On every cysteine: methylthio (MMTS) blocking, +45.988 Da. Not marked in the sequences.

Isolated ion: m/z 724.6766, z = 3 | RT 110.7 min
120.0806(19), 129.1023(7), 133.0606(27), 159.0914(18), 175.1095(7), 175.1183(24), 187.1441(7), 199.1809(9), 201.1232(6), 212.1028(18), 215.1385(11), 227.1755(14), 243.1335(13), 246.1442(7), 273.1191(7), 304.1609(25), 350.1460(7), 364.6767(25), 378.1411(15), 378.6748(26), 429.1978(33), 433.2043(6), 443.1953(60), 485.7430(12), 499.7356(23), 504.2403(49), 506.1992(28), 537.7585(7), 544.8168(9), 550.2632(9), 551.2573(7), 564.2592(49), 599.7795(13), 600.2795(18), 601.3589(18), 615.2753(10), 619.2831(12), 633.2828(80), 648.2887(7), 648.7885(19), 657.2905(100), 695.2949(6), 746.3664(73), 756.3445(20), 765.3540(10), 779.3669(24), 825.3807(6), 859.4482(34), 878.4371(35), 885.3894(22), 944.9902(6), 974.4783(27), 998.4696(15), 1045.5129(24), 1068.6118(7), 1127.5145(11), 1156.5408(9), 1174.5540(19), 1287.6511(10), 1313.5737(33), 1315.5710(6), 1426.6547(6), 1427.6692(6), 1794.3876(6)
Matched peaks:
175.1183  y1
304.1609  y2
433.2043  y3
504.2403  y4
633.2828  y5
746.3664  y6
859.4482  y7
974.4783  y8
1045.5129  y9
1174.5540  y10
1287.6511  y11
378.1411  b3
506.1992  b4
619.2831  b5
756.3445  b6
378.6748  b6++
885.3894  b7
443.1953  b7++
998.4696  b8
499.7356  b8++
1127.5145  b9
564.2592  b9++
599.7795  b10++
1313.5737  b11
657.2905  b11++
1426.6547  b12
615.2753  y5-H2O
1156.5408  y10-H2O
648.2887  b11-H2O++
350.1460  a3
199.1809  internal-LI-CO
215.1385  internal-EL-CO
227.1755  internal-LI
243.1335  internal-EL
429.1978  internal-LEAD
600.2795  b10++ M+1
1427.6692  b12 M+1
Candidate peptides:
- [-17.0265]-QEHQIHELEADLIEAEER (near certain, 99%)
Modified residues: cyclisation to pyroglutamate on the N-terminus; Chemical formula: C92H142N26O35; Monoisotopic mass: 2171.0131 Da; Mass error: -2.4 ppm; Matched intensity: 74%; Bonds covered: 15 of 17; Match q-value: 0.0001; Residues the ladder does not order: Q1-H3

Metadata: Sampled organism(s): Marchantia polymorpha. Digest: trypsin. MS instrument: Orbitrap Exploris 480 | fragmentation: HCD.